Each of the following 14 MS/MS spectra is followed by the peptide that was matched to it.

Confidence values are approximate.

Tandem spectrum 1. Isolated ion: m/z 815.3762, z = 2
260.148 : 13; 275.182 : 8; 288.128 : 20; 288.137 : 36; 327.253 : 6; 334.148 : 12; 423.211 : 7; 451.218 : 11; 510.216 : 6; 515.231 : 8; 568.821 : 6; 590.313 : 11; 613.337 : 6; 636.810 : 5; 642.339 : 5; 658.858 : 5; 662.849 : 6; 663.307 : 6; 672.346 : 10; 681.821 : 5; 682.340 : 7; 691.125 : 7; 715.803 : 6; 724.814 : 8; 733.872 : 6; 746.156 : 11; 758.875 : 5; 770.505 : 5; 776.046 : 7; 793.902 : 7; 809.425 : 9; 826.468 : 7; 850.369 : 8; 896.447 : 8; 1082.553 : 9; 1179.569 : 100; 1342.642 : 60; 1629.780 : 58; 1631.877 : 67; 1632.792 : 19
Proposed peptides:
- TWYPDASEEYIQK, 90%
Elemental formula: C75H104N16O25
Explained intensity: 35%
Labelled peaks: b2 at 288.14; y11-NH3²⁺ at 663.31; y7 at 896.45; y10 at 1179.57; y11 at 1342.64

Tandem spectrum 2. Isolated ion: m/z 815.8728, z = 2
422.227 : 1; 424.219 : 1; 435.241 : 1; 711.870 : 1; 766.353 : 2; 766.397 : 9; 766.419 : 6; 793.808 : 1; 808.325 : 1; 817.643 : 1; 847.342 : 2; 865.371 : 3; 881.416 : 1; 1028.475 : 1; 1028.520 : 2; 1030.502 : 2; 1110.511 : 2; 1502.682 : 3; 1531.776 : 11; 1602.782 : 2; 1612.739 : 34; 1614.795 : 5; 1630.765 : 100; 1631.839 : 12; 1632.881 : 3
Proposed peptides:
- QAC[Carbamidomethyl]DKFDPSFYPR, 90%
Elemental formula: C73H103N19O22S
Explained intensity: 10%
Labelled peaks: y3 at 435.24; y6 at 766.40; b7-H2O at 847.34; b7 at 865.37; y7 at 881.42; y8 at 1028.48; y12 at 1502.68

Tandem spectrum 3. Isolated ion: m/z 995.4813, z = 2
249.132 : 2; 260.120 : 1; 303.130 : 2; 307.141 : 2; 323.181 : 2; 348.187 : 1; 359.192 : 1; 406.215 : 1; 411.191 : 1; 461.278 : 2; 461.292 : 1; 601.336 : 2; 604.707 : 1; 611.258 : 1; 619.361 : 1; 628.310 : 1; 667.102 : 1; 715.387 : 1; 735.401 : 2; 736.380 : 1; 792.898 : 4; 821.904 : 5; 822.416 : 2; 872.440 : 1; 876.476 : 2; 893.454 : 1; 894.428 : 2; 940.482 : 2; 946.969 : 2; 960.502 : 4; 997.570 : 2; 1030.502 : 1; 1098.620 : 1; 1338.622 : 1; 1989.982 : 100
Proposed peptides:
- TFVIASNC[Carbamidomethyl]HPQTIDVC[Carbamidomethyl]K, 90%
Elemental formula: C85H136N24O27S2
Explained intensity: 17%
Labelled peaks: y2 at 307.14; b3 at 348.19; y3 at 406.22; b4 at 461.28; b6-H2O at 601.34; b6 at 619.36; b11²⁺ at 628.31; b7-H2O at 715.39; b14²⁺ at 792.90; y14²⁺ at 821.90; y8 at 960.50; b9 at 1030.50; b12-H2O at 1338.62

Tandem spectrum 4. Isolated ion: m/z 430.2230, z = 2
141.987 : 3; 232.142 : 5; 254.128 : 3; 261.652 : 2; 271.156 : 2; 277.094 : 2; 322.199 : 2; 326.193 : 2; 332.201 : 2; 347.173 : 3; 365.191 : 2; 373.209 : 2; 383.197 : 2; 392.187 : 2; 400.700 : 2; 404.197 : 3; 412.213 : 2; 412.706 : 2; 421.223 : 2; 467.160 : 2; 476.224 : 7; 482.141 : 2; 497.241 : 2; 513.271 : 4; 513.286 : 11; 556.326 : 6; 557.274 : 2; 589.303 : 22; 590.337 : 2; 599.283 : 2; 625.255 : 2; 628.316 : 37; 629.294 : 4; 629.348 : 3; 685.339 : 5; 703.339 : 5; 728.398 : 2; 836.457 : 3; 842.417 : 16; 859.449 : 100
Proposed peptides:
- NRLEDGR, 99%
Elemental formula: C33H58N14O13
Explained intensity: 70%
Labelled peaks: y2 at 232.14; b2-NH3 at 254.13; b2 at 271.16; y3 at 347.17; y6²⁺ at 373.21; precursor-H2O²⁺ at 421.22; y4 at 476.22; b4 at 513.29; y5 at 589.30; b5 at 628.32; b6 at 685.34; precursor at 859.45

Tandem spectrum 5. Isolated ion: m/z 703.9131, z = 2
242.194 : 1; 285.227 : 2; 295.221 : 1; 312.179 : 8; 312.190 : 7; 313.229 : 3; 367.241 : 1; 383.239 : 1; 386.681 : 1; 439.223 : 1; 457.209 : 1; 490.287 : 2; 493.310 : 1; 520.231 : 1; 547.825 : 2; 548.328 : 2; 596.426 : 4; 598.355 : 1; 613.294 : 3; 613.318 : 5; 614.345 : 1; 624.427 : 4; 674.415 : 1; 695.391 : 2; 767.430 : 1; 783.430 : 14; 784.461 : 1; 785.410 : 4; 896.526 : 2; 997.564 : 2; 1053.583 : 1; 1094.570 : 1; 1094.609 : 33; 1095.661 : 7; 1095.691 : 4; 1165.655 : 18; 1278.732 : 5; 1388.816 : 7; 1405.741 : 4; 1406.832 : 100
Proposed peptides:
- KLAPTIGISVDHR, 90%
Elemental formula: C62H107N19O18
Explained intensity: 79%
Labelled peaks: b2 at 242.19; a3 at 285.23; b3-H2O at 295.22; y2 at 312.18; b3 at 313.23; b5-H2O at 493.31; b11²⁺ at 548.33; y5 at 613.29; b6 at 624.43; precursor-NH3²⁺ at 695.39; y7 at 783.43; y9 at 997.56; y10 at 1094.61; b11 at 1095.66; y11 at 1165.66; y12 at 1278.73; precursor at 1406.83

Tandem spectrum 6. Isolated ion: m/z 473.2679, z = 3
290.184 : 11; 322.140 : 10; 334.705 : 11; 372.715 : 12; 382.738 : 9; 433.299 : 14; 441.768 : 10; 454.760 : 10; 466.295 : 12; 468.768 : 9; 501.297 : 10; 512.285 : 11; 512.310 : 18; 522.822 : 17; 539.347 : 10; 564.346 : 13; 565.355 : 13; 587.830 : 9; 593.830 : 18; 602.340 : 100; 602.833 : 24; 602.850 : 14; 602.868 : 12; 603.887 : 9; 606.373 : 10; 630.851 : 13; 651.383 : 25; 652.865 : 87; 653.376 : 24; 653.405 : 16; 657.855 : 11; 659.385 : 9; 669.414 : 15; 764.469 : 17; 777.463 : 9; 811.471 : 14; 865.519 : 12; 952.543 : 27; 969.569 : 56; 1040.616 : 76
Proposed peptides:
- LTYASTLSHLRR, 99%
Elemental formula: C62H104N20O18
Explained intensity: 50%
Labelled peaks: y5²⁺ at 334.71; y6-NH3²⁺ at 382.74; y7²⁺ at 441.77; y4-NH3 at 564.35; y10-NH3²⁺ at 593.83; y10²⁺ at 602.34; y11²⁺ at 652.87; y8-NH3 at 952.54; y8 at 969.57; y9 at 1040.62

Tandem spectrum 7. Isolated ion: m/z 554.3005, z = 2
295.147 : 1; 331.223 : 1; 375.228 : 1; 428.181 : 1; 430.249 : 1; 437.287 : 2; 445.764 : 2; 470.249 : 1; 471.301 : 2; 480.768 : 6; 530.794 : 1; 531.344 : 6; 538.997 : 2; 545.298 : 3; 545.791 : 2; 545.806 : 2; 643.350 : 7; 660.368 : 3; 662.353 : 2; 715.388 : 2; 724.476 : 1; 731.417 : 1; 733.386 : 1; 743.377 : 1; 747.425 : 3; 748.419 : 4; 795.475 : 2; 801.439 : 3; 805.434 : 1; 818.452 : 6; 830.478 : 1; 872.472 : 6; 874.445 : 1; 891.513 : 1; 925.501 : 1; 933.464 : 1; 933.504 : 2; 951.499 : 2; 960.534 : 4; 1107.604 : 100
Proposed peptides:
- FAAASESLRR, 99%
Elemental formula: C47H78N16O15
Explained intensity: 78%
Labelled peaks: y2 at 331.22; y9²⁺ at 480.77; y4 at 531.34; precursor-H2O²⁺ at 545.30; precursor-NH3²⁺ at 545.79; y5-NH3 at 643.35; y5 at 660.37; y6 at 747.43; y7-NH3 at 801.44; y7 at 818.45; y8-NH3 at 872.47; b9 at 933.46; y9 at 960.53; precursor at 1107.60

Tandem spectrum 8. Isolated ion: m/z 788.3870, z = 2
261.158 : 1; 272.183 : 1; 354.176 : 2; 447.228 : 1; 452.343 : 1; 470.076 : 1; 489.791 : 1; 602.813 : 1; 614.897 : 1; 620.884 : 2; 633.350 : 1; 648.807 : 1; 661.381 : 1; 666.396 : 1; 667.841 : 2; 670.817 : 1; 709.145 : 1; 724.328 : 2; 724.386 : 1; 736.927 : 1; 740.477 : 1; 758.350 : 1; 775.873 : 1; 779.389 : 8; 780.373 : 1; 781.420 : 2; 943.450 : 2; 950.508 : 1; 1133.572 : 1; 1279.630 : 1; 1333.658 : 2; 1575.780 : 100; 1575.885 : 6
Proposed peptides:
- EIEAETNRVSGENK, 90%
Elemental formula: C63H106N20O27
Explained intensity: 77%
Labelled peaks: y2 at 261.16; b3-H2O at 354.18; y4 at 447.23; y11²⁺ at 602.81; precursor-H2O²⁺ at 779.39; b8 at 943.45; y10 at 1133.57; y12 at 1333.66; precursor at 1575.78

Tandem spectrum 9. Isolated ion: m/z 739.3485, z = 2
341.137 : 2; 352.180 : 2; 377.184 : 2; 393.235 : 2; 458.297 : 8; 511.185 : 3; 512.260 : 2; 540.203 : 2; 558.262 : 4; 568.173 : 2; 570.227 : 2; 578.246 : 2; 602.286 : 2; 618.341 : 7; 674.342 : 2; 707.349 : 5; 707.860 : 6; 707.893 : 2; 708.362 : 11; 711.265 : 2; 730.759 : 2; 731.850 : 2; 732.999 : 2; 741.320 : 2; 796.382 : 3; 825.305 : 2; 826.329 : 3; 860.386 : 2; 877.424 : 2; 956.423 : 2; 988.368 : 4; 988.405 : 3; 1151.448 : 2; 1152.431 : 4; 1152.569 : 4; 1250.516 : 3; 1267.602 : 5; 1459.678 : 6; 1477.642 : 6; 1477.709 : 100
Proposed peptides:
- [Gln->pyro-Glu]-QVDKM[Oxidation]C[Carbamidomethyl]VC[Carbamidomethyl]PTLK, 90%
Elemental formula: C61H104N16O20S3
Explained intensity: 12%
From protein: 2S seed storage protein 5 (SESA5, Q9FH31)
Organism: Arabidopsis thaliana
Labelled peaks: y4 at 458.30; precursor-CH4SO²⁺ at 707.35; y7-NH3 at 860.39; y7 at 877.42; y9 at 1152.57; y10 at 1267.60

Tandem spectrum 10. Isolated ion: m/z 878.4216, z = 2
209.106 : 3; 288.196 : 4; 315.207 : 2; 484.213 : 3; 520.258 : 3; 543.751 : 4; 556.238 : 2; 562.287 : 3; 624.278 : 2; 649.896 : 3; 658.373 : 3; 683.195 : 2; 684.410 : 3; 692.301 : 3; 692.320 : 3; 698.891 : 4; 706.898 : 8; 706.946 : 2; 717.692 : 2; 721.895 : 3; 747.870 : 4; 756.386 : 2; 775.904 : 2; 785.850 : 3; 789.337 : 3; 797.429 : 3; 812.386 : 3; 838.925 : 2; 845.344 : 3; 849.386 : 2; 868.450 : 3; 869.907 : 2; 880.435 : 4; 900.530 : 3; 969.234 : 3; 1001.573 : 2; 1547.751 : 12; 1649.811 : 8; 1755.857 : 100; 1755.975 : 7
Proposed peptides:
- HAPDVGDFSANIEDIR, 90%
Elemental formula: C75H114N22O27
Explained intensity: 53%
Labelled peaks: b2 at 209.11; b5 at 520.26; b7 at 692.30; precursor-NH3²⁺ at 869.91; y14 at 1547.75; precursor at 1755.86

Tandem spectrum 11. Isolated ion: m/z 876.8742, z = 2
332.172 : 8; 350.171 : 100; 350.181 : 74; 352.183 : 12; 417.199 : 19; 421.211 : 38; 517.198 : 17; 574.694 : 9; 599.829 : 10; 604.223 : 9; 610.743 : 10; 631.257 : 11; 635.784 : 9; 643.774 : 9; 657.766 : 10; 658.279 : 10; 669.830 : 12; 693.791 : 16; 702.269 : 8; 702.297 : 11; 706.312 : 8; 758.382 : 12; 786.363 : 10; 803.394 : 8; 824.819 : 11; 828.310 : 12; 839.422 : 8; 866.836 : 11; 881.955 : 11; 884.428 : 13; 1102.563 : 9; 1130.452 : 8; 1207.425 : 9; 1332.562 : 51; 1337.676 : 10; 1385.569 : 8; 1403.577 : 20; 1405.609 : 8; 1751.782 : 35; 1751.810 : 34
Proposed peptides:
- C[Carbamidomethyl]QENKEEDDLAAPAY, 90%
Elemental formula: C72H109N19O30S
Explained intensity: 41%
Labelled peaks: y3 at 350.17; y4 at 421.21; b8²⁺ at 517.20; b10²⁺ at 631.26; b11-H2O²⁺ at 657.77; b12-NH3²⁺ at 693.79; b12²⁺ at 702.30; b11 at 1332.56; b12-H2O at 1385.57; b12 at 1403.58

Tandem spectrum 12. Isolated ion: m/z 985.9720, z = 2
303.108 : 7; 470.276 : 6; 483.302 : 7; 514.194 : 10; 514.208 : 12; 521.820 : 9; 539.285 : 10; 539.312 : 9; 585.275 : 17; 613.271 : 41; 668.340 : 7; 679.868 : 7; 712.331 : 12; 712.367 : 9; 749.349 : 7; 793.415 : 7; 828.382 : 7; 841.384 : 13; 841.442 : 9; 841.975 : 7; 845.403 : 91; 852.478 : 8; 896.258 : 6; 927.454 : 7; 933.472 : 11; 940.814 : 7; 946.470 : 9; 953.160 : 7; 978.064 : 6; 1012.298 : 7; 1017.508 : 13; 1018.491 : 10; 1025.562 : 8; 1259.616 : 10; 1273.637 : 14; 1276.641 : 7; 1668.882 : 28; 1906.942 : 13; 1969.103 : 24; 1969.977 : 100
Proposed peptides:
- [Acetyl]-MEPNVVEIATPPAASC[Carbamidomethyl]SR, 90%
Elemental formula: C82H135N23O29S2
Explained intensity: 32%
Labelled peaks: int PNVVE at 539.29; a5 at 585.28; b5 at 613.27; y8-NH3 at 828.38; b7 at 841.38; y8 at 845.40; y12 at 1259.62

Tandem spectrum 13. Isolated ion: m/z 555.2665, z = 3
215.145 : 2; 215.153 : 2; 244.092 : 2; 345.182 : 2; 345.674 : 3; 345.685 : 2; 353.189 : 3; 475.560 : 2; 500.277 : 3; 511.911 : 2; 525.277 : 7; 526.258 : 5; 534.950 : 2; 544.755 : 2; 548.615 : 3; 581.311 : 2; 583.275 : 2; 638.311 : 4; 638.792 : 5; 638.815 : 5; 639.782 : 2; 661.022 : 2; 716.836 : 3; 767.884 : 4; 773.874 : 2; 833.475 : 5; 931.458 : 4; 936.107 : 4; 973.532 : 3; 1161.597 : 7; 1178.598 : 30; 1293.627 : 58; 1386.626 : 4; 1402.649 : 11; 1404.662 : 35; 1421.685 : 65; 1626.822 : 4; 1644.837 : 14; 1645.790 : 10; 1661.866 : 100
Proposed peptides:
- EIQDETDRETGRSK, 90%
Elemental formula: C65H110N22O29
Explained intensity: 51%
Labelled peaks: a2 at 215.15; b3-H2O at 353.19; y9²⁺ at 525.28; y11-H2O²⁺ at 638.31; y11-H2O²⁺ isotope at 638.82; y13²⁺ at 767.88; y7 at 833.48; y10 at 1178.60; y11 at 1293.63; y12-NH3 at 1404.66; y12 at 1421.69

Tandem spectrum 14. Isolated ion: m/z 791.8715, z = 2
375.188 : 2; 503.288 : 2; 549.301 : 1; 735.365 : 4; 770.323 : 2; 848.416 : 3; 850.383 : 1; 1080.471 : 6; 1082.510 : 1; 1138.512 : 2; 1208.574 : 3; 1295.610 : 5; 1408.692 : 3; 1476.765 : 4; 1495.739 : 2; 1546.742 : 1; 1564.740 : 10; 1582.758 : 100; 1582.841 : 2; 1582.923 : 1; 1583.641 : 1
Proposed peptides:
- SSLSKTEDGETLC[Carbamidomethyl]R, 90%
Elemental formula: C62H107N19O27S
Explained intensity: 83%
Labelled peaks: b4 at 375.19; b5 at 503.29; y6 at 735.37; b8 at 848.42; y7 at 850.38; y9 at 1080.47; y10 at 1208.57; y11 at 1295.61; y12 at 1408.69; y13 at 1495.74; precursor at 1582.76

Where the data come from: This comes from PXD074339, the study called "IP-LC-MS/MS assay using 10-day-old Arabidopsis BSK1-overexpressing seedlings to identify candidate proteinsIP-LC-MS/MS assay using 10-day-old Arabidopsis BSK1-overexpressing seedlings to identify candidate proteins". Sample organism: Arabidopsis thaliana. Conditions of this sample: material: seedlings; time: 10 days; extract: anti-GFP immunoprecipitation. The enzyme used for digestion was trypsin. Acquisition details: instrument timsTOF Pro, fragmentation CID.